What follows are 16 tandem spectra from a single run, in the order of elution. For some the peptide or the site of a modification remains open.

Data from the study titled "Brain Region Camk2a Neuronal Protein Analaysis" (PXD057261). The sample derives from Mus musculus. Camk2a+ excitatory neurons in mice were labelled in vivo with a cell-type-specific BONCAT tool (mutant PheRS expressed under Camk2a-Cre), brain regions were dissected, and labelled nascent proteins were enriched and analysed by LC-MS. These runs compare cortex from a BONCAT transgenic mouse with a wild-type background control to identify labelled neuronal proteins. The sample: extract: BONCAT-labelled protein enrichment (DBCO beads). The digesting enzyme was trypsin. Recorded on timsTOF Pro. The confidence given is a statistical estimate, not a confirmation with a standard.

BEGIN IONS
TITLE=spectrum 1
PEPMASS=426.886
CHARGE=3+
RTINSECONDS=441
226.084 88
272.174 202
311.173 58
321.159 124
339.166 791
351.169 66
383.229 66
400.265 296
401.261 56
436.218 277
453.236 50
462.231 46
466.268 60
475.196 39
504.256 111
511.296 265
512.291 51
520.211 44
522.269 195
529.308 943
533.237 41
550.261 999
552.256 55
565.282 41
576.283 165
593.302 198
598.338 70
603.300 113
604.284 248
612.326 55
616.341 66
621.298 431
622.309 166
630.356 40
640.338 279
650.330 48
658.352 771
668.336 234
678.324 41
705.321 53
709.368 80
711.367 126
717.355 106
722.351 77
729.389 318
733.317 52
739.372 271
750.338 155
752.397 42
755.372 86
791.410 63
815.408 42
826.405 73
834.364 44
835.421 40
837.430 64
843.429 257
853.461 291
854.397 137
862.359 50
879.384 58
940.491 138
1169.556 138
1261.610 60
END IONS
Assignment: QD[Dehydrated]LPNAEEKPR (confidence 0.85)
Monoisotopic mass: 1277.6364 Da
Explained intensity: 67%
Backbone bonds with an ion: 8 of 10
Organism: Mus musculus
Neutral mass: 1277.636 Da
Order not shown by the fragments: Q1-D2, P10-R11
Fragment annotation: b5 550.261 | y4 529.308 | b3 339.166 | y5 658.352 | b6 621.298 | y6 729.389 | y3 400.265 | y5-H2O 640.338 | b4 436.218 | y4-H2O 511.296 | y7 843.429 | y2 272.174 | a6 593.302 | a5 522.269 | b7 750.338 | y8 940.491 | b3-H2O 321.159 | b2 226.084 | a7 722.351 | y7-NH3 826.405 | a3 311.173 | b8 879.384 | b7-NH3 733.317 | b8-NH3 862.359 | y8-NH3^2 462.231 | b5-NH3 533.237

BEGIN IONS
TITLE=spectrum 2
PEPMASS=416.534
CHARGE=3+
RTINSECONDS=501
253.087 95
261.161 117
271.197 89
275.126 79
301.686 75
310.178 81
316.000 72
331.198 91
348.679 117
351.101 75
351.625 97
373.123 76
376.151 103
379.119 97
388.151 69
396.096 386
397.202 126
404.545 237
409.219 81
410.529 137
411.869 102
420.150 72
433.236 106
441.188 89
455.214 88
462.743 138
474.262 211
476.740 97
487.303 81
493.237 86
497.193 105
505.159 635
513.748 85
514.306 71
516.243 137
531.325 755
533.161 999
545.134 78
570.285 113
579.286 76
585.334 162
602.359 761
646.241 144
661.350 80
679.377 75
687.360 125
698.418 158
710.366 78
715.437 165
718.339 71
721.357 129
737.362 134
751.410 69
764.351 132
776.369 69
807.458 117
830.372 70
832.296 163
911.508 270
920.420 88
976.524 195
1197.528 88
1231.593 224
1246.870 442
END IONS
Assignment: C[Pyro-carbamidomethyl]DHHIADLRK (confidence 0.60)
Neutral mass: 1246.580 Da
Fragment annotation: b4 533.161 | y5 602.359 | y4 531.325 | a4 505.159 | b3 396.096 | y6 715.437 | b7 832.296 | y5-NH3 585.334 | y6-NH3 698.418 | b5 646.241 | precursor-H2O^3 410.529 | y5^2 301.686 | y4-NH3 514.306

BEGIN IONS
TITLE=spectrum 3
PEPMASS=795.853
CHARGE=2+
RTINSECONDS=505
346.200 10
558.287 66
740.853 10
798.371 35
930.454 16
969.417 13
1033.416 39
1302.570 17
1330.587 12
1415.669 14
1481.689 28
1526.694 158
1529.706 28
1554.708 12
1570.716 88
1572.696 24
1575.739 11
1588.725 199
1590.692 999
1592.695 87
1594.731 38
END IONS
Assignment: [Formyl]-M[Oxidation]LGGEEEKDPDAQK (confidence 0.40)
Neutral mass: 1589.691 Da
Fragment annotation: precursor 1590.692 | y5 558.287 | b9 1033.416 | y12 1302.570 | y8 930.454 | y13 1415.669 | b9-CH4SO 969.417

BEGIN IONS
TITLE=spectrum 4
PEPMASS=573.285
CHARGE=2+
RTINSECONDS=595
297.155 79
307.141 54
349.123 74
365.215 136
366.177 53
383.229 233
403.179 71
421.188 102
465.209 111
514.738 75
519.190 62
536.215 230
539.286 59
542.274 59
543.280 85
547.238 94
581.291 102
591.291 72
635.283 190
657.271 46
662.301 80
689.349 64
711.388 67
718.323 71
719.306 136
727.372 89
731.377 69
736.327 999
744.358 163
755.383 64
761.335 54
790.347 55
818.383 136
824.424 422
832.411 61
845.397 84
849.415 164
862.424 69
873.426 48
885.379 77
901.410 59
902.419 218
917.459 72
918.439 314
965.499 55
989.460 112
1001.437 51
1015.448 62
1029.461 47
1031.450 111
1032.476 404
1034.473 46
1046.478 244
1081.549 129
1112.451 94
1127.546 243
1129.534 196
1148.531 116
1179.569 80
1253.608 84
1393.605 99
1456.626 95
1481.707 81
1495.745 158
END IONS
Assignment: INS[Dehydrated]ITVDNC[Carbamidomethyl]K (confidence 0.90)
Monoisotopic mass: 1144.5547 Da
Explained intensity: 40%
Backbone bonds with an ion: 8 of 9
Organism: Mus musculus
Neutral mass: 1144.555 Da
Order not shown by the fragments: C9-K10
Fragment annotation: y6 736.327 | y9 1032.476 | y8 918.439 | internal S[Dehydrated]ITV 383.229 | y4 536.215 | y5 635.283 | y7 849.415 | y6-NH3 719.306 | y3 421.188 | b3 297.155 | y6-H2O 718.323 | y3-H2O 403.179 | y4-NH3 519.190 | y9-NH3 1015.448 | y8-NH3 901.410 | y2 307.141

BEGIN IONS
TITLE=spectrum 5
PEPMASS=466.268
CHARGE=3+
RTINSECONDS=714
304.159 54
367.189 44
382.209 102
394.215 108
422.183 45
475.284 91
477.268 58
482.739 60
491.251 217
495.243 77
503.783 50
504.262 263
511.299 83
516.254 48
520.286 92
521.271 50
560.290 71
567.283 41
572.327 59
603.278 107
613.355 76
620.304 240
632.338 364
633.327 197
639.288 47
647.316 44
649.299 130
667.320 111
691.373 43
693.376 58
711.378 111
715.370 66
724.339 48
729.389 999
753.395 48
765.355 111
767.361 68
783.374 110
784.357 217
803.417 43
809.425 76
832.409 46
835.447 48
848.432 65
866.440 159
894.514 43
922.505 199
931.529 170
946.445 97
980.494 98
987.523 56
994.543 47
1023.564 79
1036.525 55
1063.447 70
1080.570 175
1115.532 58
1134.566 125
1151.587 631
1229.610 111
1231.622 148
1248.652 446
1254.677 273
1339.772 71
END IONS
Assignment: GLT[Dehydrated]TRPGSGLTNIK (confidence 0.35)
Neutral mass: 1395.782 Da
Fragment annotation: b10 922.505 | y4 475.284 | b5 511.299 | b11 1023.564 | b9 809.425 | b12-H2O^2 560.290 | y13 1339.772 | y11^2 572.327 | a10 894.514

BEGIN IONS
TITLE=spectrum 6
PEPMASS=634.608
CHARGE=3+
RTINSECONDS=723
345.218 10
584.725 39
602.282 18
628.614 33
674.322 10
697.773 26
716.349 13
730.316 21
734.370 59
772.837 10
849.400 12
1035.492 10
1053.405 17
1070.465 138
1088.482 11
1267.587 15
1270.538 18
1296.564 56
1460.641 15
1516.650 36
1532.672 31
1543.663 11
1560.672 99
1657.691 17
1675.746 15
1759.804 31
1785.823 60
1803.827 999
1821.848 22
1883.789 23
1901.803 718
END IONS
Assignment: RS[Phospho]REEEWDPEYTPK (confidence 0.90)
Monoisotopic mass: 1900.7993 Da
Explained intensity: 49%
Backbone bonds with an ion: 5 of 13
Organism: Mus musculus
Neutral mass: 1900.802 Da
Order not shown by the fragments: R1-E6, P9-E10, T12-K14
Fragment annotation: precursor 1901.803 | b8-H3PO4 1070.465 | b12-H3PO4 1560.672 | y6 734.370 | b10-H3PO4 1296.564 | b8^2 584.725 | precursor-H2O^3 628.614 | b10^2 697.773 | b11-H3PO4^2 730.316 | b13-H3PO4 1657.691 | b7 1053.405 | y6-H2O 716.349 | y7 849.400 | y3 345.218 | y8 1035.492

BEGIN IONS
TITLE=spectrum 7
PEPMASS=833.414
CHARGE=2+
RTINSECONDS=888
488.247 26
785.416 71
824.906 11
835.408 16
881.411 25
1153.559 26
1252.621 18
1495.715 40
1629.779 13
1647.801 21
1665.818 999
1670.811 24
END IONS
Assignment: AVNEVGSSHPSLPSER (confidence 0.90)
Monoisotopic mass: 1664.8118 Da
Explained intensity: 94%
Backbone bonds with an ion: 5 of 15
Organism: Mus musculus
Neutral mass: 1664.813 Da
Order not shown by the fragments: A1-V2, N3-E4, G6-H9, P10-L12, P13-R16
Fragment annotation: precursor 1665.818 | y7 785.416 | y14 1495.715 | y11 1153.559 | y4 488.247 | b9 881.411 | y12 1252.621 | precursor-NH3^2 824.906

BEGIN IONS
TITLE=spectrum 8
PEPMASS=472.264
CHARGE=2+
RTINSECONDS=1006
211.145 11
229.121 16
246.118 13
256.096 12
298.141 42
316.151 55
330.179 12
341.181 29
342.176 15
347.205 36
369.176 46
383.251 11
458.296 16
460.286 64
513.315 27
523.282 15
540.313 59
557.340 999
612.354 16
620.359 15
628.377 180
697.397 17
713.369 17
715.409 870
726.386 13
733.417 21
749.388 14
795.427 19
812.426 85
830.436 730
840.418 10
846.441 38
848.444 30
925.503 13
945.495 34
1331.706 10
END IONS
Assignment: IDSAPITAR (confidence 0.99)
Monoisotopic mass: 942.5134 Da
Explained intensity: 89%
Backbone bonds with an ion: 6 of 8
Organism: Mus musculus
Neutral mass: 942.513 Da
Order not shown by the fragments: T7-R9
Fragment annotation: y5 557.340 | y7 715.409 | y8 830.436 | y6 628.377 | y8-H2O 812.426 | y4 460.286 | y5-NH3 540.313 | b3 316.151 | b4-H2O 369.176 | b3-H2O 298.141 | y3 347.205 | y7-H2O 697.397 | b2 229.121 | y3-NH3 330.179 | internal PI 211.145

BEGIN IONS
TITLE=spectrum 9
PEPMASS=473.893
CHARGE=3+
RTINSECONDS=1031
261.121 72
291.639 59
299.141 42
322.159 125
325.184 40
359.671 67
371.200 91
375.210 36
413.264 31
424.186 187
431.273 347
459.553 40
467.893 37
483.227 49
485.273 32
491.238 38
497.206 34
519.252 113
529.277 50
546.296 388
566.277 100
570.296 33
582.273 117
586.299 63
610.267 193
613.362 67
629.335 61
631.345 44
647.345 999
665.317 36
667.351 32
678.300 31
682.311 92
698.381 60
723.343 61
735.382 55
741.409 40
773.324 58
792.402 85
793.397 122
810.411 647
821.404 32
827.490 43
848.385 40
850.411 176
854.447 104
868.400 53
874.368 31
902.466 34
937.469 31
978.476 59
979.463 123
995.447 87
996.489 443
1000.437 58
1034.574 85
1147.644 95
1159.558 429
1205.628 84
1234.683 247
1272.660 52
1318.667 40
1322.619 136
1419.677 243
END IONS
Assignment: PYYWYTDQRK (confidence 0.99)
Monoisotopic mass: 1418.6619 Da
Explained intensity: 64%
Backbone bonds with an ion: 7 of 9
Organism: Mus musculus
Neutral mass: 1418.657 Da
Order not shown by the fragments: Q8-K10
Fragment annotation: y5 647.345 | y6 810.411 | y7 996.489 | y8 1159.558 | y4 546.296 | y3 431.273 | precursor 1419.677 | b4 610.267 | b3 424.186 | y9 1322.619 | y7-NH3 979.463 | y6-NH3 793.397 | a4 582.273 | y6-H2O 792.402 | b2 261.121 | y5-H2O 629.335 | y7-H2O 978.476 | b5 773.324 | y4-NH3 529.277 | precursor-H2O^3 467.893 | b6 874.368 | y3-H2O 413.264

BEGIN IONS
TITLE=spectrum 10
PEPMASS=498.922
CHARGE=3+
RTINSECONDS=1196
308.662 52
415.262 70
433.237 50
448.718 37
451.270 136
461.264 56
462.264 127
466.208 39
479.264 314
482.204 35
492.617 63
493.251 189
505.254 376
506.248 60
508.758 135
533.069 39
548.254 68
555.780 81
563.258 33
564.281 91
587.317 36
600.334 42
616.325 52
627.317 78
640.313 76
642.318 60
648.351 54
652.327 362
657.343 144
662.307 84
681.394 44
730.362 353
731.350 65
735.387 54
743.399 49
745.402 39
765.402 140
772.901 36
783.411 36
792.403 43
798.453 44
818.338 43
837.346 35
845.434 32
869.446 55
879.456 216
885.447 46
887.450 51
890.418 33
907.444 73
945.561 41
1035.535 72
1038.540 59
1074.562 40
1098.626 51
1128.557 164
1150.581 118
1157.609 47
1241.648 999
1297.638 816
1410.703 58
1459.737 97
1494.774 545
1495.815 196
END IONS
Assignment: unassigned
Neutral mass: 1493.744 Da

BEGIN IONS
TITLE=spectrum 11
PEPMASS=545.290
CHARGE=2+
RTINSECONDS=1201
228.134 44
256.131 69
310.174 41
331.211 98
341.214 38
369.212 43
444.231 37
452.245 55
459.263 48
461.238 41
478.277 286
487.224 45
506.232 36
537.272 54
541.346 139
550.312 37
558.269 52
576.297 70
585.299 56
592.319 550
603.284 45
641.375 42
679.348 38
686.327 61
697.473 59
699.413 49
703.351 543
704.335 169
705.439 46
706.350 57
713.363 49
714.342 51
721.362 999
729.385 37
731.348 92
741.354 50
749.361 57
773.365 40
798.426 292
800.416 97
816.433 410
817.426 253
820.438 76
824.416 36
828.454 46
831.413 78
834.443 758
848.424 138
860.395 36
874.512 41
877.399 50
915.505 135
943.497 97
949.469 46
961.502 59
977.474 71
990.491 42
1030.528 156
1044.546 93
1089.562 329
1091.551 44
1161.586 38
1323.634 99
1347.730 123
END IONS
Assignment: SS[Dehydrated]VLENFVGR (confidence 0.20) / S[Dehydrated]SVLENFVGR (confidence 0.20) / SSVLE[Dehydrated]NFVGR (confidence 0.15)
The doubt is over which residue is modified.
Neutral mass: 1088.565 Da
Fragment annotation (best match): y6 721.362 | y7 834.443 | y5 592.319 | y6-H2O 703.351 | y7-H2O 816.433 | precursor 1089.562 | y4 478.277 | y7-NH3 817.426 | y6-NH3 704.335 | y8-H2O 915.505 | y3 331.211 | b3 256.131 | b7-H2O 741.354 | a3 228.134 | b4 369.212

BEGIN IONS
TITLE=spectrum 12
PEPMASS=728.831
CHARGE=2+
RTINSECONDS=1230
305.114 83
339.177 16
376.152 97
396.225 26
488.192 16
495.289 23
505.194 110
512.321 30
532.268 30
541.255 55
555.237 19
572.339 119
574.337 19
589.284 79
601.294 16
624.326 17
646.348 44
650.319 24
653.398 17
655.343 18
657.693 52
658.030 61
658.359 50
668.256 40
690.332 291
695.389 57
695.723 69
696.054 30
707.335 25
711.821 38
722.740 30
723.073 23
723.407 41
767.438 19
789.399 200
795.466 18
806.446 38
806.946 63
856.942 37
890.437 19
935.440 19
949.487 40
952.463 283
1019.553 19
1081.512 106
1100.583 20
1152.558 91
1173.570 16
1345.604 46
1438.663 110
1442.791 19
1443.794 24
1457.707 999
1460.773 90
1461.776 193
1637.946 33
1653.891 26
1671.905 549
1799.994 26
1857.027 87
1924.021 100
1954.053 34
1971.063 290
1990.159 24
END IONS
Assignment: [Formyl]-EFAEYVTNHYR (confidence 0.90)
Monoisotopic mass: 1455.6419 Da
Explained intensity: 28%
Backbone bonds with an ion: 7 of 10
Organism: Mus musculus
Neutral mass: 1455.647 Da
Order not shown by the fragments: N8-R11
Fragment annotation: y5 690.332 | y7 952.463 | y6 789.399 | b4 505.194 | y8 1081.512 | b3 376.152 | y9 1152.558 | b2 305.114 | y4 589.284 | y8^2 541.255 | b5 668.256 | y10^2 650.319 | y7-NH3 935.440

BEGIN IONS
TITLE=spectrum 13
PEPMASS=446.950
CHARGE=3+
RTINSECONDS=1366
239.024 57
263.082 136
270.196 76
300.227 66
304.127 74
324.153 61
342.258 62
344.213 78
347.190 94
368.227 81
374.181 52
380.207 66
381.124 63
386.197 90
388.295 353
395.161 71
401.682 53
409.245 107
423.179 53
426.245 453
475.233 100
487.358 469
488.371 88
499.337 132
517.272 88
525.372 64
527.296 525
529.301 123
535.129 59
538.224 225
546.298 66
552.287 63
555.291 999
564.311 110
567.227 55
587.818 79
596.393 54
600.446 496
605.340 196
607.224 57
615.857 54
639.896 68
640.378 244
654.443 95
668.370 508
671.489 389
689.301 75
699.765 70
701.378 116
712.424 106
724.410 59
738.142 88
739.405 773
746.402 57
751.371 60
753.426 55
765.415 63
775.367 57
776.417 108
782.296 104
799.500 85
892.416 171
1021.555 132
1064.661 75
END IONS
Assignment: [Formyl]-RLQELALVLKK (confidence 0.65)
Neutral mass: 1337.828 Da
Fragment annotation: b4 555.291 | b6 739.405 | a4 527.296 | b5 668.370 | y5 600.446 | y4 487.358 | b3 426.245 | y6 671.489 | y3 388.295 | a5 640.378 | y6-NH3 654.443 | a2 270.196 | b9 1064.661

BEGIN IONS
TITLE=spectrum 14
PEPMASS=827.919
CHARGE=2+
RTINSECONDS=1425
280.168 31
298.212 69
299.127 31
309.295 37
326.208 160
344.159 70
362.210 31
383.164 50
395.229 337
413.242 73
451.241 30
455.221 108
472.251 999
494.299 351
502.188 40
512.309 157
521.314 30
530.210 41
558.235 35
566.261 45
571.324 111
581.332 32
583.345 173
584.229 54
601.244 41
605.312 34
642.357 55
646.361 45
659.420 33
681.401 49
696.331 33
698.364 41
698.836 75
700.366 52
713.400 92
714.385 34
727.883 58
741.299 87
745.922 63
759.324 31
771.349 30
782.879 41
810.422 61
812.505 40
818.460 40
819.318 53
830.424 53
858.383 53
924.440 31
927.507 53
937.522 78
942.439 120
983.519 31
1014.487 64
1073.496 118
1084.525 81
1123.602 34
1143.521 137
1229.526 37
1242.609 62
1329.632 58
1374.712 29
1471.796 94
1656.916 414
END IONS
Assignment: [Formyl]-LIASVADDEAAVPNNK (confidence 0.90)
Monoisotopic mass: 1653.8210 Da
Explained intensity: 56%
Backbone bonds with an ion: 9 of 15
Organism: Mus musculus
Neutral mass: 1653.823 Da
Order not shown by the fragments: L1-A3, D8-E9, P13-K16
Fragment annotation: y4 472.251 | b5-H2O 494.299 | b4-H2O 395.229 | b6 583.345 | b3 326.208 | b5 512.309 | y11 1143.521 | b9 942.439 | y5 571.324 | y4-NH3 455.221 | y7 713.400 | b11 1084.525 | b4 413.242 | a3 298.212 | y12 1242.609 | y13 1329.632 | y6 642.357 | b7 698.364 | b9-H2O 924.440

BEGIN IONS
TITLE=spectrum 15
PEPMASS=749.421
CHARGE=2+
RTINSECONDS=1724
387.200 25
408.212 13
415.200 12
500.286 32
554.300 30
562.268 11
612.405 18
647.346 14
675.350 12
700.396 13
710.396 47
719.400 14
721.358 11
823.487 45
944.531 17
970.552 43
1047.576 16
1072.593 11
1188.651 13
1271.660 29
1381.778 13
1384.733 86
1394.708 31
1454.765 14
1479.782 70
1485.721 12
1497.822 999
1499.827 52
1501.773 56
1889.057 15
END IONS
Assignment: LLD[Dehydrated]GFFIRPFYK (confidence 0.85)
Monoisotopic mass: 1496.8180 Da
Explained intensity: 74%
Backbone bonds with an ion: 7 of 11
Neutral mass: 1496.827 Da
Order not shown by the fragments: D3-F5, P9-F10, Y11-K12
Fragment annotation: precursor 1497.822 | y11 1384.733 | y5 710.396 | y6 823.487 | y7 970.552 | y4 554.300 | y10 1271.660 | b8 944.531 | b10 1188.651 | b6 675.350

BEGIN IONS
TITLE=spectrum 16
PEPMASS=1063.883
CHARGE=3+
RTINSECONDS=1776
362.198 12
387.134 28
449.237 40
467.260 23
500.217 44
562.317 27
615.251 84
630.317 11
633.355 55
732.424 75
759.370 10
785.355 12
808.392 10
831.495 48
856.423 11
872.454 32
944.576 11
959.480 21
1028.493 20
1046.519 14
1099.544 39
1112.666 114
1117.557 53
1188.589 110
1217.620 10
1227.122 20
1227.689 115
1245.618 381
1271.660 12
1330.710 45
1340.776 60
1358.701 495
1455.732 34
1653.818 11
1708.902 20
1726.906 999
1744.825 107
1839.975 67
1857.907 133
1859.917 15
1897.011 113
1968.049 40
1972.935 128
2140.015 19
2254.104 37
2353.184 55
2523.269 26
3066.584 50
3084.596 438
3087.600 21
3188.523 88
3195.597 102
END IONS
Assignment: VAMNVYE[Carbamidomethyl]LSSAAGLPC[Carbamidomethyl]EIDPALVVALSSQK (confidence 0.30)
Neutral mass: 3188.627 Da
Fragment annotation: y16 1726.906 | y12 1227.689 | y11 1112.666 | y18 1897.011 | y7 732.424 | y17 1839.975 | y13 1340.776 | y6 633.355 | y8 831.495 | internal LPC[Carbamidomethyl]E 500.217 | y4 449.237 | y19 1968.049 | internal PC[Carbamidomethyl]E 387.134 | y5 562.317 | y16-H2O 1708.902 | y3 362.198 | y9 944.576